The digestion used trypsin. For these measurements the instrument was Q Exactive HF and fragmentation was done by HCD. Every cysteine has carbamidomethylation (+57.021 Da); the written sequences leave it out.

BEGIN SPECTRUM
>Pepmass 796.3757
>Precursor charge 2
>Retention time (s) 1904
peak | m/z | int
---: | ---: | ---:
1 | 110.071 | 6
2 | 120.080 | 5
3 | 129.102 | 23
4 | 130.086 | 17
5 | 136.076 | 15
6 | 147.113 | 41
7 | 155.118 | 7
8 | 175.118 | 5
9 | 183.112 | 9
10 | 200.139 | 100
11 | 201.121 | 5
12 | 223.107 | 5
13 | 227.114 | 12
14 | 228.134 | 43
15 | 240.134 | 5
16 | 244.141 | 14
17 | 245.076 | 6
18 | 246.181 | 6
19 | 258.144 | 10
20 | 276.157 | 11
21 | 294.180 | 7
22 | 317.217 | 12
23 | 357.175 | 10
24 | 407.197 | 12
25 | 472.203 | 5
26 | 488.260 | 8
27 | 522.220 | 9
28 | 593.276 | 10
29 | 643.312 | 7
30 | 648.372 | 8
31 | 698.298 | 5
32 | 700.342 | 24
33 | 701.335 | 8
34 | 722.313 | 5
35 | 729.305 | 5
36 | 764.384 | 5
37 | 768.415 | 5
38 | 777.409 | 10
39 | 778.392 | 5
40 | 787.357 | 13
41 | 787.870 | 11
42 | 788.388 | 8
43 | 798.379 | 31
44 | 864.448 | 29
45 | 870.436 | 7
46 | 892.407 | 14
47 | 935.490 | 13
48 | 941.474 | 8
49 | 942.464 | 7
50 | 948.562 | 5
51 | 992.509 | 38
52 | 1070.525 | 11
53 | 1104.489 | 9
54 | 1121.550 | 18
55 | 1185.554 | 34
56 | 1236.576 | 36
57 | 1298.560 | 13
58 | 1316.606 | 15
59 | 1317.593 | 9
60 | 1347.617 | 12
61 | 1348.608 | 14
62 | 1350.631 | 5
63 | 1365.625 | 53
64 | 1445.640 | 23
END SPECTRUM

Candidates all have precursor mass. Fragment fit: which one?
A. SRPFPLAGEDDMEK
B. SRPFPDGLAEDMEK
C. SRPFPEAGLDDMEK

B fits best.

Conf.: secure, 99%
Annotated peaks: 147.113 is y1+ +K, 276.157 is y2+ +E, 407.197 is y3+ +M, 522.220 is y4+ +D, 722.313 is y6+ +AE, 892.407 is y8+ +GL, 1104.489 is y10+ +PD, 1348.608 is y12+ +PF, 244.141 is b2+ +SR, 488.260 is b4+ +PF, 700.342 is b6+ +PD, 870.436 is b8+ +GL, 941.474 is b9+ +A, 1070.525 is b10+ +E, 1185.554 is b11+ +D, 593.276 is b11++, 1316.606 is b12+ +M, 1445.640 is b13+ +E, 129.102 is y1-H2O+, 130.086 is y1-NH3+, 258.144 is y2-H2O+, 227.114 is b2-NH3+, 1298.560 is b12-H2O+, 787.357 is prec-H2O++, 787.870 is prec-NH3++, 357.175 is int DGLA, 120.080 is imm(F)